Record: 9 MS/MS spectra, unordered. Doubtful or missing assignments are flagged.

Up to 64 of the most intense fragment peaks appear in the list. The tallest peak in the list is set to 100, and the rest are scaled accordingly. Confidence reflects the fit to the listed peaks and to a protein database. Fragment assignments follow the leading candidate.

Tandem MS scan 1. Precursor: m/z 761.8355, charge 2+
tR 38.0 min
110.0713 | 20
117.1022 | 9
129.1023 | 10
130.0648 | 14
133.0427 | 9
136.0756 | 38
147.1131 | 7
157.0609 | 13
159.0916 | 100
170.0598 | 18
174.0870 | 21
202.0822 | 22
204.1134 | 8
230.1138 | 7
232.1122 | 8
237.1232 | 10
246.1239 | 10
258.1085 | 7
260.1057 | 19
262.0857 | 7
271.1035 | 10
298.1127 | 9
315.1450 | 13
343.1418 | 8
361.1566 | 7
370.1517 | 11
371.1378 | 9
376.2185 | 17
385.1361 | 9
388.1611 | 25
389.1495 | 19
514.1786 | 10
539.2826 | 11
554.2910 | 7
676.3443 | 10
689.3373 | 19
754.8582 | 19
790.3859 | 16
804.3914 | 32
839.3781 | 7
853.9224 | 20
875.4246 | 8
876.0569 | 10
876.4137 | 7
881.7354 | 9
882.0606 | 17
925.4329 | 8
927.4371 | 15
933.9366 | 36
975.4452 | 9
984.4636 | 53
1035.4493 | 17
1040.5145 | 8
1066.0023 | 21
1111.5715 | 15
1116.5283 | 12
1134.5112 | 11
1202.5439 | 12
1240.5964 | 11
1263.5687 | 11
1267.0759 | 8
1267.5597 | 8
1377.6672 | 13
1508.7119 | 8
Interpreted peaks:
110.07	immonium H
133.04	immonium C(cam)
136.08	immonium Y
232.11	a2
260.11	b2
271.10	y2
361.16	a3
371.14	b3-H2O
389.15	b3
554.29	y5
875.42	y8
1035.45	y9
1116.53	y10-H2O
1134.51	y10
1263.57	y11
Possible identities:
1. VC(cam)EVC(cam)SAYLGLHD - high
PTMs: carbamidomethylation on C2 and carbamidomethylation on C5

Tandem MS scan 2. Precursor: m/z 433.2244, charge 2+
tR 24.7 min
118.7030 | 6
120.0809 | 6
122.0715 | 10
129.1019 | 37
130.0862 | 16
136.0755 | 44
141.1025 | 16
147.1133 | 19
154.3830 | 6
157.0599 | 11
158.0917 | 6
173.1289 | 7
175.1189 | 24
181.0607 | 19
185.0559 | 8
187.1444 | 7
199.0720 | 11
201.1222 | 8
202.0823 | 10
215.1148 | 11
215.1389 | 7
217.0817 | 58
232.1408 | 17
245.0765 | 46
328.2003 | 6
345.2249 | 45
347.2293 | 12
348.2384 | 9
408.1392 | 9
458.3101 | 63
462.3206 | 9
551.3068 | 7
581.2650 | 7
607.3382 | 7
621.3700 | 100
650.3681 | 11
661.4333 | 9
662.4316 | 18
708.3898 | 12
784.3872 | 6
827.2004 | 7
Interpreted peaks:
136.08	immonium Y
158.09	y1-NH3
175.12	y1
215.11	y2-NH3
217.08	a2
232.14	y2
245.08	b2
328.20	y3-NH3
345.22	y3
408.14	b3
458.31	y4
621.37	y5
Possible identities:
1. DEYLLGR - high
PTMs: none

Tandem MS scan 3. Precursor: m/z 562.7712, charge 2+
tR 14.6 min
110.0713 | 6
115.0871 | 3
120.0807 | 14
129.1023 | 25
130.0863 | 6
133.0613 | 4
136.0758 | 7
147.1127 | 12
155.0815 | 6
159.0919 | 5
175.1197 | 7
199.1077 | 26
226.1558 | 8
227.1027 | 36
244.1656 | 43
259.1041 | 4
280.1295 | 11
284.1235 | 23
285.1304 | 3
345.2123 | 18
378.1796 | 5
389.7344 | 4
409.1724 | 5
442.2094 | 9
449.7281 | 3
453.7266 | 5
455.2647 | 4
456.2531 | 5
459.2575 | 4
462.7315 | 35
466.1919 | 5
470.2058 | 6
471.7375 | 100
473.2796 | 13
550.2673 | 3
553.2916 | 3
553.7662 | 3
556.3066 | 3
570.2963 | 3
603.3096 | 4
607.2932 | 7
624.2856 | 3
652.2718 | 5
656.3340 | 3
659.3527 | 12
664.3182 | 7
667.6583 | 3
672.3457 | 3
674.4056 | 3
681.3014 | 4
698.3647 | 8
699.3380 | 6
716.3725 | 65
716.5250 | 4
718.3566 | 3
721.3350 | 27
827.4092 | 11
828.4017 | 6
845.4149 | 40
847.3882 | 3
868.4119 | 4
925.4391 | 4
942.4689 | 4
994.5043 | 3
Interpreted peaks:
129.10	y1-H2O
130.09	y1-NH3
147.11	y1
155.08	a2
159.09	immonium W
199.11	int(TP)
226.16	y2-H2O
227.10	int(PE)
244.17	y2
280.13	b3
284.12	int(PEG)
345.21	y3
409.17	b4
455.26	y4-H2O
462.73	y8-H2O++
466.19	b5
470.21	int(PEGW)
471.74	y8++
553.77	p-H2O++
652.27	b6
659.35	y5
698.36	y6-H2O
716.37	y6
827.41	y7-H2O
845.41	y7
925.44	y8-NH3
942.47	y8
Possible identities:
1. (pyro)-EAPEGWQTPK - medium

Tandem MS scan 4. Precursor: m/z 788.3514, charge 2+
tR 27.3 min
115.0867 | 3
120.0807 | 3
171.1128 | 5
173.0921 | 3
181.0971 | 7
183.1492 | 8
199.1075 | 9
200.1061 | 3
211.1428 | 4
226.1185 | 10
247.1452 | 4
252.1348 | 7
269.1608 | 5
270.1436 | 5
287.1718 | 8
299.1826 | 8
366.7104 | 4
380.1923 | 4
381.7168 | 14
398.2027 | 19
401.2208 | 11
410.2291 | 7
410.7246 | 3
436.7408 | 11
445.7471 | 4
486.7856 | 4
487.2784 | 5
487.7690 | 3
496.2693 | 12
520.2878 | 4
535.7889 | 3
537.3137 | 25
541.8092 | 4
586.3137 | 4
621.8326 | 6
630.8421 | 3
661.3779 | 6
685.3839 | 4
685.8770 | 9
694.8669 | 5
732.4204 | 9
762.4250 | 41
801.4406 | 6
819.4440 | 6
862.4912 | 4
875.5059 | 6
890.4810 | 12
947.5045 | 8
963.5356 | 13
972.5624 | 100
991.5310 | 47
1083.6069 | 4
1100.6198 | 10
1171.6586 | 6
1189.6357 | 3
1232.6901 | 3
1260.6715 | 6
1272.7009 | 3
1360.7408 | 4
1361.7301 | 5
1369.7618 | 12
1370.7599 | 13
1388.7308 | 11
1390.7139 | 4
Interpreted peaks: no ion series assigned
Possible identities: no peptide assigned

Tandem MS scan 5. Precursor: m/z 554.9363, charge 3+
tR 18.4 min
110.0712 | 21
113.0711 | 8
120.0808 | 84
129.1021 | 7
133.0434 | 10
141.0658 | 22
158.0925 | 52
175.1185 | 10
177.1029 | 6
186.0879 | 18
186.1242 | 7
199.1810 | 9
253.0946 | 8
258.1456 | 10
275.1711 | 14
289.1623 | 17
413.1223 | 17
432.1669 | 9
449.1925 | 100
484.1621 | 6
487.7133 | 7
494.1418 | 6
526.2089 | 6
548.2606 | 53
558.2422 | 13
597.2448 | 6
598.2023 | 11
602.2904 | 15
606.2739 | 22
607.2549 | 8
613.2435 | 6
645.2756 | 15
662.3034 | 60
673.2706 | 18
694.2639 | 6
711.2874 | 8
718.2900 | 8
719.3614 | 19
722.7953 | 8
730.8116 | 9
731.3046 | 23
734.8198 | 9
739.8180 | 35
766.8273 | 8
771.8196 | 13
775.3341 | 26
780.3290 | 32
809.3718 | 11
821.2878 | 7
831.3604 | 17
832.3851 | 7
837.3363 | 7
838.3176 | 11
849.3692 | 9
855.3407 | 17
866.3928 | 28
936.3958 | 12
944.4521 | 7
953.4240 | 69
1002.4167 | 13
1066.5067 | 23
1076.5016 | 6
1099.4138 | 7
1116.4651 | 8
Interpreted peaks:
129.10	y1-H2O
133.04	immonium C(cam)
258.15	y2-NH3
275.17	y2
606.27	y5
718.29	b6
719.36	y6
831.36	b7
944.45	b8
Possible identities:
1. DKEC(cam)GQLLISEN(deam)QK - medium

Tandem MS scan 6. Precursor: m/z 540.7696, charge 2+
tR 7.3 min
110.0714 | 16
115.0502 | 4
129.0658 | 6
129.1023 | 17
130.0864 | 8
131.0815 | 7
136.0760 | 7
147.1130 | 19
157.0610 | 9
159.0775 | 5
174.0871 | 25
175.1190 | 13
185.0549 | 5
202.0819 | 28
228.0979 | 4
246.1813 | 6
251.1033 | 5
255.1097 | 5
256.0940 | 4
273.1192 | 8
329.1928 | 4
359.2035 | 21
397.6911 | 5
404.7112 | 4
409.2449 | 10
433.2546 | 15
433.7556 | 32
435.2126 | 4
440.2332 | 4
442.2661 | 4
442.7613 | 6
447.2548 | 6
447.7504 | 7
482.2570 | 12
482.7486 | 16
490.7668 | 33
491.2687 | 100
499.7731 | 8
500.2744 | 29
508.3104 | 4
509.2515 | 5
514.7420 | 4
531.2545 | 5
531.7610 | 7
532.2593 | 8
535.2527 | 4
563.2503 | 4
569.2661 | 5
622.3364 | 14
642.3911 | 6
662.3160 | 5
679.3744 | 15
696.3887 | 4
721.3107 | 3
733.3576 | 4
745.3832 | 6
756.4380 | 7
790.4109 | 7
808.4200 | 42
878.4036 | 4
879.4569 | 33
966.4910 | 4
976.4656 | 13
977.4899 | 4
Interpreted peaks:
129.10	y1-H2O
130.09	y1-NH3
136.08	immonium Y
147.11	y1
174.09	a2
185.05	b2-NH3
202.08	b2
246.18	y2
255.11	b3-H2O
256.09	b3-NH3
273.12	b3
404.71	y7++
409.24	y3
440.23	y8++
508.31	y4
531.76	p-H2O++
532.26	p-NH3++
679.37	y6
808.42	y7
879.46	y8
966.49	y9
Possible identities:
1. NSAQ(deam)GNVYVK - high
PTMs: deamidation on Q4

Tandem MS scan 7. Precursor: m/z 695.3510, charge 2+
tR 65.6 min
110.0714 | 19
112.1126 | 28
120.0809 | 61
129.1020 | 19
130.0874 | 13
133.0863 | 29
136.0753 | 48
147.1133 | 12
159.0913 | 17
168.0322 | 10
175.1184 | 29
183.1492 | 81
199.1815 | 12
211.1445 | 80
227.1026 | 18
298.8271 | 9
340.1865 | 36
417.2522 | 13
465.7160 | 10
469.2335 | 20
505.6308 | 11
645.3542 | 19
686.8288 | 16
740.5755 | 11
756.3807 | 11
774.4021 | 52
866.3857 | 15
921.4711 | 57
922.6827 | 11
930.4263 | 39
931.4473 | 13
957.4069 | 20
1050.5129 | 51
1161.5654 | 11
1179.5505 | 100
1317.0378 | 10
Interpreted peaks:
112.11	a1
120.08	immonium F
175.12	y1
183.15	a2
211.14	b2
340.19	b3
417.25	y3
469.23	b4
645.35	y5
686.83	p-NH3++
756.38	y6-H2O
774.40	y6
921.47	y7
1050.51	y8
1161.57	y9-H2O
1179.55	y9
Possible identities:
1. (+26)-IAEEFEVELER - fairly high
PTMs: an acetaldehyde adduct on the N-terminus

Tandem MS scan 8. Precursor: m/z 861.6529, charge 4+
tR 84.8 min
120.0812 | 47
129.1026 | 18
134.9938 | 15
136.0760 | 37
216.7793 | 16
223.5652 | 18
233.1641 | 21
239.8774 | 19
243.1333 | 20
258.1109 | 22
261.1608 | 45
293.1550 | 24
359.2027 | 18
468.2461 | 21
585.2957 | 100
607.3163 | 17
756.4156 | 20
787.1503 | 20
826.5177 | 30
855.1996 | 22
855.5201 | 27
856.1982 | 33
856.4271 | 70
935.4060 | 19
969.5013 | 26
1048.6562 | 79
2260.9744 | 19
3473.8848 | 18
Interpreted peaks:
120.08	immonium F
136.08	immonium Y
233.16	a2
243.13	int(LE)
258.11	int(QE)
261.16	b2
293.16	y5++
359.20	y3
585.30	y5
856.43	y8
969.50	y9
Possible identities:
1. FLVPDMMDDIC(cam)QEQFLELSYLN(deam)GVPEPSR - low

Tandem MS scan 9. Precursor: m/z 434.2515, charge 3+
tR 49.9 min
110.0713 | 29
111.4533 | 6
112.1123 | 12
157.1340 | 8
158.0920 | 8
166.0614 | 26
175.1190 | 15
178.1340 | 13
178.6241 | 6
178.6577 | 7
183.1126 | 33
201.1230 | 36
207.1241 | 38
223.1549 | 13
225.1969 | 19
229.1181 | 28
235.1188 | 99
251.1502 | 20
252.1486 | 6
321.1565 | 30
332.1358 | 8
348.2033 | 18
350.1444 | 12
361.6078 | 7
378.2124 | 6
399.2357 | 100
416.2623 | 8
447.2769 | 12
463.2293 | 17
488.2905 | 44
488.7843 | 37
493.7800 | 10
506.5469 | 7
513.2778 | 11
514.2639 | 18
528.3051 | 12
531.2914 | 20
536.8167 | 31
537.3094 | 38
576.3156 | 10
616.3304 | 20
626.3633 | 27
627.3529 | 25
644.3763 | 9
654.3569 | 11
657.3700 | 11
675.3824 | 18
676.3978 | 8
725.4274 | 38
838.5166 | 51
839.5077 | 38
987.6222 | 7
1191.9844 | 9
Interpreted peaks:
110.07	immonium H
158.09	y1-NH3
175.12	y1
201.12	a2
207.12	int(PH-CO)
223.15	int(HL-CO)
229.12	b2
235.12	int(PH)
251.15	int(HL)
348.20	int(PHL)
350.14	int(DPH)
399.24	y3-NH3
416.26	y3
463.23	b4
488.29	y8++
513.28	y4
528.31	y9-NH3++
536.82	y9++
576.32	b5
626.36	y5
657.37	b6-H2O
675.38	b6
725.43	y6
838.52	y7
Possible identities:
1. LDPHLVLD(-h2o)QLR - low

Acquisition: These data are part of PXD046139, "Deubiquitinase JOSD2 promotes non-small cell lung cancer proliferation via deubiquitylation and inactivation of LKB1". Source species: Homo sapiens. The study asks how the deubiquitinase JOSD2 promotes non-small cell lung cancer growth, and it identifies LKB1 as a substrate whose kinase activity JOSD2 suppresses. The sample: material: cell lysate affinity pull-down. Digestion was done with trypsin. MS/MS on Q Exactive Plus, fragmentation by HCD.